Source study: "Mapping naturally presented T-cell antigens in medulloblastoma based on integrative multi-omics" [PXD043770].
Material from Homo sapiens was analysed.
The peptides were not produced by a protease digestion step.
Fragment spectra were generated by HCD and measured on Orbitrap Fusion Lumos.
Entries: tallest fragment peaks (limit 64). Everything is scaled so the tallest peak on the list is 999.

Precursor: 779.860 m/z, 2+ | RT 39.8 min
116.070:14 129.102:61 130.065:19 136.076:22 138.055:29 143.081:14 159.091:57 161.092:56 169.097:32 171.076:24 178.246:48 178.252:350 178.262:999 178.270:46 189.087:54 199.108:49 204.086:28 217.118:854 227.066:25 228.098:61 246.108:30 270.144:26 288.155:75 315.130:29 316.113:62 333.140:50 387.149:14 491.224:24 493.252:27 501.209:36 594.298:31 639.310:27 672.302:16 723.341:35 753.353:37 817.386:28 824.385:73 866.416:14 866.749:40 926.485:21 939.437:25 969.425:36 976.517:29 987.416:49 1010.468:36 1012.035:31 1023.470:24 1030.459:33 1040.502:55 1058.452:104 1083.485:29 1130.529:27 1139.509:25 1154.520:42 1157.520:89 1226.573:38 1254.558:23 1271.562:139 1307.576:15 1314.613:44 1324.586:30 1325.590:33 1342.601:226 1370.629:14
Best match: TSGSWTETHAVNAPT 99%
Mods: none | Molecular formula: C66H99N19O25 | Monoisotopic mass: 1557.7059 Da | Explained intensity: 49% | Bond coverage: 9 of 14 | Source protein: Receptor-type tyrosine-protein phosphatase kappa (PTPRK, Q15262) | Position in protein: 333-347 | Stretches of unproven order: T1-S2, T6-H9, P14-T15
Ions assigned: imm W at 159.091 | a2 at 161.092 | internal AP at 169.097 | b2-H2O at 171.076 | b2 at 189.087 | y2-H2O at 199.108 | y2 at 217.118 | b3-H2O at 228.098 | b3 at 246.108 | y3-H2O at 270.144 | y3 at 288.155 | b4-H2O at 315.130 | b4 at 333.140 | b5-H2O at 501.209 | b9 at 987.416 | y10-NH3 at 1023.470 | a10 at 1030.459 | y10 at 1040.502 | b10 at 1058.452 | b11-H2O at 1139.509 | b11 at 1157.520 | y11 at 1226.573 | b12 at 1271.562 | a13 at 1314.613 | b13-H2O at 1324.586 | b13-H2O 13C at 1325.590 | b13 at 1342.601 | y13 at 1370.629